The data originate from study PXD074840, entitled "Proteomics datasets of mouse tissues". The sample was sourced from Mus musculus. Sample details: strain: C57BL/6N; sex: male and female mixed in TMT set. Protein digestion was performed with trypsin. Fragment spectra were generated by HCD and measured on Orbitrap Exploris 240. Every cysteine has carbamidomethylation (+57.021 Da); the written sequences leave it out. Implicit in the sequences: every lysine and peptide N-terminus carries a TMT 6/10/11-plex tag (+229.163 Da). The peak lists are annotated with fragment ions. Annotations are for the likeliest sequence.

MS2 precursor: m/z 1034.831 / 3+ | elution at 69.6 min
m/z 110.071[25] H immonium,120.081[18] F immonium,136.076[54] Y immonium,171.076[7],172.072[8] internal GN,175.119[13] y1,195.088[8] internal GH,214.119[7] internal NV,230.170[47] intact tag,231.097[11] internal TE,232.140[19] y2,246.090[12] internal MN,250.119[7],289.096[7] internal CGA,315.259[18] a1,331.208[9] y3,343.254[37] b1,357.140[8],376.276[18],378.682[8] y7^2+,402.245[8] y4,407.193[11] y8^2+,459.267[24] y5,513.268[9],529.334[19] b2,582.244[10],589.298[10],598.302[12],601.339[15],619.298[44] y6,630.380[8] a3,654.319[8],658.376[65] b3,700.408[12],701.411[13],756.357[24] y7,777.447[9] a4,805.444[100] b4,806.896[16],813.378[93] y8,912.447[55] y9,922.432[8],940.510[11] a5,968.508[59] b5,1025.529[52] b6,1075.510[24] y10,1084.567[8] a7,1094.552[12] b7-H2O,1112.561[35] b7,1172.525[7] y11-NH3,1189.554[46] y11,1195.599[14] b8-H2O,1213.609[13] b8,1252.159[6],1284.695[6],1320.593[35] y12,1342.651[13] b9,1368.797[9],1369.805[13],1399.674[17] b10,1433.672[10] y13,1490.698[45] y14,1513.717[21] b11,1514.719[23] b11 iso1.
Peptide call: IWEFYGSTEGNVGLMNYVGHCGAVGR [very high]
Mods: only the fixed ones
Calculated monoisotopic mass: 3101.4691 Da
Explained intensity: 87%
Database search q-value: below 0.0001
Taxon: Mus musculus
Neutral mass: 3101.471 Da
Residues the ladder does not order: none